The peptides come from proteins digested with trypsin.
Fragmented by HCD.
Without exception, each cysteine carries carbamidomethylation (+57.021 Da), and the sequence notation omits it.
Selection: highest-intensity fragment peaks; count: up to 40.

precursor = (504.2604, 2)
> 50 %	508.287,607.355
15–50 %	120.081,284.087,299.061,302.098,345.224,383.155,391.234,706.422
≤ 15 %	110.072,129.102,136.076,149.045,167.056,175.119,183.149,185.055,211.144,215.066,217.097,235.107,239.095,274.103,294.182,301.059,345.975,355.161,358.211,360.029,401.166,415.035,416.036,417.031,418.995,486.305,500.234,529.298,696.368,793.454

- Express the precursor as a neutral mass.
  Neutral mass = 2 × (m/z − 1.00728) = 1006.506 Da.

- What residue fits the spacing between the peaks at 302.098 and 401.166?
  Difference 99.068, in line with valine (V) (residue mass 99.068).

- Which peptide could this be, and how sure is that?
  (ac)-GDSVVYGLR
Est. probability: 99%

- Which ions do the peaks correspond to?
  - Y immonium, 136.076
- y(1), 175.119
- b(2), 215.066
- a(3), 274.103
- b(3)-18, 284.087
- b(3), 302.098
- y(3), 345.224
- b(4)-18, 383.155
- b(4), 401.166
- b(5), 500.234
- y(4), 508.287
- y(5), 607.355
- y(6), 706.422
- y(7), 793.454

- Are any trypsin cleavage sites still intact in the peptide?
  None.